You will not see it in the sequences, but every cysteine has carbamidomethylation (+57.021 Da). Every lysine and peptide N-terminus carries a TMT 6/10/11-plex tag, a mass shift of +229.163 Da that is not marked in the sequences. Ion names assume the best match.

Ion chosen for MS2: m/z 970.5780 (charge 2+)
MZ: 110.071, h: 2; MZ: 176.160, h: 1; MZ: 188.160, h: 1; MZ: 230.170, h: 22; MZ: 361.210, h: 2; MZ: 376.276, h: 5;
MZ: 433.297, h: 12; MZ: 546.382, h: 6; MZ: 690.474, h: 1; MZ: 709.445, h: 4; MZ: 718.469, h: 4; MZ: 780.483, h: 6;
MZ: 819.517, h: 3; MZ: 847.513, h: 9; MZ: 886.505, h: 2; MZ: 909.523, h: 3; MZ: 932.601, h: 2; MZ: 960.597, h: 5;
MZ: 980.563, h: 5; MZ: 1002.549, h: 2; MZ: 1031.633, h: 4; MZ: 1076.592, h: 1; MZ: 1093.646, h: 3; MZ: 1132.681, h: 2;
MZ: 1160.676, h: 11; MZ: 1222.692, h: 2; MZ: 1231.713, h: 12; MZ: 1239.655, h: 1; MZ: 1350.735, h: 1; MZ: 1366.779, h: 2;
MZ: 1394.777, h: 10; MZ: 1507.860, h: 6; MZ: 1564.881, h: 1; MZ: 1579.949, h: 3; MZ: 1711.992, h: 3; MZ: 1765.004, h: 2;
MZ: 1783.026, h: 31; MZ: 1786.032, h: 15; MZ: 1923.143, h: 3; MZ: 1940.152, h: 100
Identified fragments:
| m/z | ion |
|---|---|
| 376.276 | y1 +K |
| 433.297 | y2 +G |
| 546.382 | y3 +L |
| 709.445 | y4 +Y |
| 780.483 | y5 +A |
| 909.523 | y6 +E |
| 980.563 | y7 +A |
| 1093.646 | y8 +I |
| 1222.692 | y9 +E |
| 1579.949 | y10 +K |
| 361.210 | b1 +M |
| 718.469 | b2 +K |
| 847.513 | b3 +E |
| 960.597 | b4 +I |
| 1031.633 | b5 +A |
| 1160.676 | b6 +E |
| 1231.713 | b7 +A |
| 1394.777 | b8 +Y |
| 1507.860 | b9 +L |
| 1564.881 | b10 +G |
| 690.474 | a2 |
| 819.517 | a3 |
| 932.601 | a4 |
| 1132.681 | a6 |
| 1366.779 | a8 |
| 1940.152 | prec |
| 230.170 | whole tag |
Candidates, best first:
1. MKEIAEAYLGK - secure
Mods: only the fixed ones; Elemental formula: C80[13C]12H153N16[15N]3O23S; Precursor error: -0.3 ppm; Cleavages seen: 10 of 10; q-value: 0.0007; Protein: Heat shock cognate 71 kDa protein (HSPA8, P11142); Location: 127-137; Taxon: Homo sapiens; Precursor neutral mass: 1939.141 Da; Order not fixed by the main ion series: none

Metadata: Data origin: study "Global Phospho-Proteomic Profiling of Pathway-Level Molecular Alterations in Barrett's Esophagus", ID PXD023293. The sample is from Homo sapiens. The sample: material: esophageal biopsy; multiplexed: Barrett's esophagus, paired adjacent normal and non-Barrett's control biopsies. Proteolytic enzyme: trypsin. The instrument in this experiment was Q Exactive HF-X. The software merged each recognised isotope cluster into one peak at charge 1.